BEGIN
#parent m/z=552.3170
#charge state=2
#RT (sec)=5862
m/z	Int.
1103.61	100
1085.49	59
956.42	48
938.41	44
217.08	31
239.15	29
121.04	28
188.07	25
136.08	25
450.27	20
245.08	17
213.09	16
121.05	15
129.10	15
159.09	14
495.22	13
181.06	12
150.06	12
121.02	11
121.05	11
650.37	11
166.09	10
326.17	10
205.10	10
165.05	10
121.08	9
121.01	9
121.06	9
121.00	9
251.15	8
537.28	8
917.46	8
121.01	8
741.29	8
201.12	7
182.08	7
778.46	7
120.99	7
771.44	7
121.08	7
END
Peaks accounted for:
205.10  y1
537.28  y4
650.37  y5
778.46  y6
213.09  b2
326.17  b3
771.44  b7
450.27  b8(2+)
159.09  W immonium
Possible sequences:
* PDIKLFGKW: probable
Modified residues: none
Formula: C55H82N12O12
Theoretical neutral mass: 1102.6175 Da
Precursor error: +1.7 ppm
Explained intensity: 14%
Bonds covered: 6 of 8
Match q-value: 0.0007
Protein: Small ribosomal subunit protein uS7 (RPS5, P46782)
Position in protein: 15-23
Taxon: Homo sapiens
Precursor neutral mass: 1102.619 Da

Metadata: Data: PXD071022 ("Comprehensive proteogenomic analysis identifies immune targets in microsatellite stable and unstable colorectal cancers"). Sample origin: Homo sapiens. Frozen tumour tissue was homogenised and lysed in CHAPS. MHC I complexes were immunoprecipitated with W6/32, eluted with acid and peptides desalted on C18 stage tips. Runs used a nanoLC Aurora 25 cm C18 column with a 106 min gradient on an Orbitrap Ascend in DDA mode. The peptides were measured without protease digestion. Run on Orbitrap Ascend.